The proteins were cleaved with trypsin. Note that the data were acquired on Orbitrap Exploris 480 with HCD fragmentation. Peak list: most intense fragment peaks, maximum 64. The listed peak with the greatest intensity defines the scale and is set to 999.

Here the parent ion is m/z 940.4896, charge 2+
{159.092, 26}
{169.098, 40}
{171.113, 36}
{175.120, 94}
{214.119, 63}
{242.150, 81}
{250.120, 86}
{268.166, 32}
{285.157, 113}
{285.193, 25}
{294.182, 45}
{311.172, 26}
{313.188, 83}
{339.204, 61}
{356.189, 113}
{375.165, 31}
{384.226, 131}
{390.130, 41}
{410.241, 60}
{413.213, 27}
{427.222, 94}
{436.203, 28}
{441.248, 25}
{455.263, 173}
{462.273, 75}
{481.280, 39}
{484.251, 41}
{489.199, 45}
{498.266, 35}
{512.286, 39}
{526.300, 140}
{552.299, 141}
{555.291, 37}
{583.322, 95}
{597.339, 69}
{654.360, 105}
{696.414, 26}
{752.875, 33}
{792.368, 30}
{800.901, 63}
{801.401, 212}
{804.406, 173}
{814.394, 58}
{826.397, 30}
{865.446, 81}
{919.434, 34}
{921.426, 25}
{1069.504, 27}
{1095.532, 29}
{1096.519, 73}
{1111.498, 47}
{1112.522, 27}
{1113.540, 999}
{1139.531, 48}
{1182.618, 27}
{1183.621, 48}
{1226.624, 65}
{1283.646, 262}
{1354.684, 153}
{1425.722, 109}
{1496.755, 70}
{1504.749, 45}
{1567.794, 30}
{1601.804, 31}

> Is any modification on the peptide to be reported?
Nope.

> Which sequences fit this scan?
AVAAAAAAGIPPDTFYAFR [high]

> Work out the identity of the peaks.
1113.540: y9, 1283.646: y11, 455.263: b6, 804.406: y6, 1354.684: y12, 526.300: b7, 384.226: b5, 285.157: internal AAAA, 1425.722: y13, 654.360: b9, 175.120: y1, 313.188: b4, 242.150: b3, 1096.519: y9-NH3, 1496.755: y14, 597.339: b8, 1226.624: y10, 214.119: internal AAA, 339.204: internal AGIP, 171.113: b2, 919.434: y7, 268.166: internal GIP, 1567.794: y15, 1095.532: y9-H2O, 285.193: a4

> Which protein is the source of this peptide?
alanine transaminase (A0A8R2LY49), residues 443 to 461.

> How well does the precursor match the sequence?
m/z calculated: 940.4887. Resulting error: +1.0 ppm.

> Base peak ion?
The peak at m/z 1113.540 is y9: the last 9 residues (PPDTFYAFR), charge 1+.